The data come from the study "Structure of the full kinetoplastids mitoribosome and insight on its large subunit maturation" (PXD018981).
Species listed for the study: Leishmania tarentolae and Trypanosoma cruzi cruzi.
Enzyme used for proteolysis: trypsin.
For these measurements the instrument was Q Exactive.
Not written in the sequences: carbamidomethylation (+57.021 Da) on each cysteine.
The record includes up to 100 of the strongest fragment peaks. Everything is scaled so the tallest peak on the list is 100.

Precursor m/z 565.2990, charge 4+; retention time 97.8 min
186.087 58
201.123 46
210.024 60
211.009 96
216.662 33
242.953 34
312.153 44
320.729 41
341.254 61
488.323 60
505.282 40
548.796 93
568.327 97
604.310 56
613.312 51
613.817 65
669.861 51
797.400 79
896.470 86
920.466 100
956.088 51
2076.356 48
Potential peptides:
1. KVLFCSGQIESIVNDHRQK [0.99]
Modified residues: only the fixed ones; Molecular formula: C97H160N30O30S; Calculated monoisotopic mass: 2257.1637 Da; Error: +1.4 ppm; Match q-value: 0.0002
Annotated peaks: b8 at 920.466, y4 at 568.327, y9(2+) at 548.796, y7 at 896.470, y6 at 797.400, y10(2+)+i at 613.817, b3 at 341.254, b4 at 488.323, internal-GQ at 186.087, y10-H2O(2+) at 604.310, y11(2+) at 669.861, y10(2+) at 613.312, internal-SI at 201.123, y8(2+) at 505.282